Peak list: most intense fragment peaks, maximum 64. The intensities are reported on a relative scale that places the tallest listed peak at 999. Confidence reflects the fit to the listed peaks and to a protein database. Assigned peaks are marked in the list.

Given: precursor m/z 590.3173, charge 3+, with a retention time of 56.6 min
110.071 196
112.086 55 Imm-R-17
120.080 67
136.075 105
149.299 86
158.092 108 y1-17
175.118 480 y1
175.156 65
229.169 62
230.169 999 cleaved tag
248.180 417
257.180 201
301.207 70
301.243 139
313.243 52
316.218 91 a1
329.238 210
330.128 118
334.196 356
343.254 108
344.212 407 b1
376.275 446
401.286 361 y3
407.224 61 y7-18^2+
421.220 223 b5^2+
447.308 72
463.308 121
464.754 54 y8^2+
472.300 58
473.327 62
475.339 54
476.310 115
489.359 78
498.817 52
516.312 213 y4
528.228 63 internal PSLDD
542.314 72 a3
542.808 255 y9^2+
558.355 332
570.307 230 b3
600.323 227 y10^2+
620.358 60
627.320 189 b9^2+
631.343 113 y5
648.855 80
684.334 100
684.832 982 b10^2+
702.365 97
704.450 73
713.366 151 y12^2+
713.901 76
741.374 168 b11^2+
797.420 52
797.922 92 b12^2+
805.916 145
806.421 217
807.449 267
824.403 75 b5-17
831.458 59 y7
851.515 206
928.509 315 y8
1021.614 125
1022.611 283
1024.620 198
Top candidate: (+229.16)-NPEDRPSLDDIIR, 99%
Chemical formula: C72[13C]4H126N21[15N]O26
Calculated monoisotopic mass: 1767.9318 Da
Mass error: -1.0 ppm
Intensity explained: 52%
Measured neutral mass: 1767.930 Da
Residues the ladder does not order: P2-E3, S7-L8

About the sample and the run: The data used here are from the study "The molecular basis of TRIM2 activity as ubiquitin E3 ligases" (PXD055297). Organisms in this study: Homo sapiens and Mus musculus. Experimental condition: method: TMT isobaric labelling, high pH reversed-phase fractionation, nanoLC-MS/MS DDA; fraction: fraction 7. Protein cleavage by trypsin. Fragmentation: HCD.